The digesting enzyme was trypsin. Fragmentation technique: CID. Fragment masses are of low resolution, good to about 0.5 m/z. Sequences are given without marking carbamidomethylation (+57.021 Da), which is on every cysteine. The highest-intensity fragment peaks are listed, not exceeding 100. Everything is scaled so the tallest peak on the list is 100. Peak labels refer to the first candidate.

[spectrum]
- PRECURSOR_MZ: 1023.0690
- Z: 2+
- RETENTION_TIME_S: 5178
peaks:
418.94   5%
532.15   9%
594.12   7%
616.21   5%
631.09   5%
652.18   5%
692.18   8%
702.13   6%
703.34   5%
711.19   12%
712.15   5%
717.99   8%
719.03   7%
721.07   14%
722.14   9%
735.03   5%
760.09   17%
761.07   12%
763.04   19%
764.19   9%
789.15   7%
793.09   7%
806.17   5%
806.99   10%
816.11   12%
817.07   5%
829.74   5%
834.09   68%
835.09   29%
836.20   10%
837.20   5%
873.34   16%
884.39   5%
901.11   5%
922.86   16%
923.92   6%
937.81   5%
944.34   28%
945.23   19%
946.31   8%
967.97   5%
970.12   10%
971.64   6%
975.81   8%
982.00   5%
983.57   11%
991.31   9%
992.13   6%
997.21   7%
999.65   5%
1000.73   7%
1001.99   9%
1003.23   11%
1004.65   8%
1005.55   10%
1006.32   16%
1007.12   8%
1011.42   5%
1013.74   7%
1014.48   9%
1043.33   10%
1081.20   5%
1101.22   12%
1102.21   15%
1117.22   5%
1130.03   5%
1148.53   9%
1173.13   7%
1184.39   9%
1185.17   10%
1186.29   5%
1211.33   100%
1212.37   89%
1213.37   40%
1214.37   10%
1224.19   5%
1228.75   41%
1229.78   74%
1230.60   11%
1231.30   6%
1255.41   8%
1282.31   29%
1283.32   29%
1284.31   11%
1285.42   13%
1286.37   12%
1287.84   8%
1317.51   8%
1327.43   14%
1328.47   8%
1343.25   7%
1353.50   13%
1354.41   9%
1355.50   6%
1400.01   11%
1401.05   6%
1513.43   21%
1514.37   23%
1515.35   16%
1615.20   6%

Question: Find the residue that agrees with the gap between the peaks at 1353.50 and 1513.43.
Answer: gap=159.93; residue=cysteine (C) with carbamidomethylation; residue mass=160.03

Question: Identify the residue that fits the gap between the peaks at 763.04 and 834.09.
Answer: A difference of 71.05 is observed; it matches alanine (A), residue mass 71.04.

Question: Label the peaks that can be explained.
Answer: 616.21 (y5) | 760.09 (y7 +GS) | 873.34 (y8 +L) | 944.34 (y9 +A) | 1043.33 (y10 +V) | 1211.33 (y12 +PA) | 1282.31 (y13 +A) | 1353.50 (y14 +A) | 1513.43 (y15 +C) | 418.94 (b4) | 532.15 (b5 +I) | 692.18 (b6 +C) | 763.04 (b7 +A) | 834.09 (b8 +A) | 1101.22 (b11 +PAV) | 1285.42 (b13 +AL) | 816.11 (b8-H2O) | 735.03 (a7) | 806.17 (a8) | 1013.74 (prec-H2O 2+) | 764.19 (b7 isotope) | 817.07 (b8-H2O isotope) | 835.09 (b8 isotope) | 945.23 (y9 isotope) | 1212.37 (y12 isotope) | 1283.32 (y13 isotope) | 1286.37 (b13 isotope) | 1354.41 (y14 isotope) | 1514.37 (y15 isotope)

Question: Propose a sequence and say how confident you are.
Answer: LYAAICAAPAVALGSWGLLK
Estimated confidence: 99%
Next best: -

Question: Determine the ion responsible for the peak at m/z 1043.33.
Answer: The signal at m/z 1043.33 is annotated y10: the last 10 residues (VALGSWGLLK), charge 1+.

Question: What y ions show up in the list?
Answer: y5, y7, y8, y9, y10, y12, y13, y14 and y15.